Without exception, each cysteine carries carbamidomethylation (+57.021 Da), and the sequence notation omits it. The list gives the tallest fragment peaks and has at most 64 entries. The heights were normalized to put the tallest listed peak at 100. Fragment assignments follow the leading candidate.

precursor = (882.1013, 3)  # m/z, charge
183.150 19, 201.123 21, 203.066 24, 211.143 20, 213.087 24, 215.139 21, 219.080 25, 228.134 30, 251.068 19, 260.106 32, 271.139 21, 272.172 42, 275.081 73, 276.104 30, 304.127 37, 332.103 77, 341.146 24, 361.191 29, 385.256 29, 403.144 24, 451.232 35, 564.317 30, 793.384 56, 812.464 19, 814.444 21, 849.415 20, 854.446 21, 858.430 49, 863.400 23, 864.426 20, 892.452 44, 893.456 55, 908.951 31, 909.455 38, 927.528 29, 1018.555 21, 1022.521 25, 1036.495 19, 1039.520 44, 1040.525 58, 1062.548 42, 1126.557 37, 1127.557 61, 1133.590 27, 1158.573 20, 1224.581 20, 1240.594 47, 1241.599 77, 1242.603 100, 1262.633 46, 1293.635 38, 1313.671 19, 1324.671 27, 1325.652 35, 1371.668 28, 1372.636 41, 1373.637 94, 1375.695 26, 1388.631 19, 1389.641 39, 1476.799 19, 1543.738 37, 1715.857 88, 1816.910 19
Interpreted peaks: y8 (1018.555) | y9 (1133.590) | y10 (1262.633) | y14 (1715.857) | y14^2 (858.430) | y15 (1816.910) | y15^2 (908.951) | y17^2 (1022.521) | b2 (275.081) | b3 (332.103) | y14-H2O^2 (849.415) | b22-H2O^2 (1240.594) | internal GIG (228.134) | internal GVN (271.139) | internal PDQ (341.146) | y15^2 13C (909.455)
Plausible peptides: {"NCGIGVNITPDQIEDCVEELIKK": "highly likely, 90%"}
PTMs: only the fixed ones; Chemical formula: C111H186N30O40S2; Intensity explained: 28%; Backbone bonds with an ion: 8 of 22; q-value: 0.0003; Precursor neutral mass: 2643.282 Da

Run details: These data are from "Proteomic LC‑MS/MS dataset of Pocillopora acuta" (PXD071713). Species sampled: Pocillopora acuta. Experimental condition: material: whole larvae (pool of 10); time: stage 4 settler. Digested with trypsin. The fragmentation method was HCD, and the measurements were made on Q Exactive HF.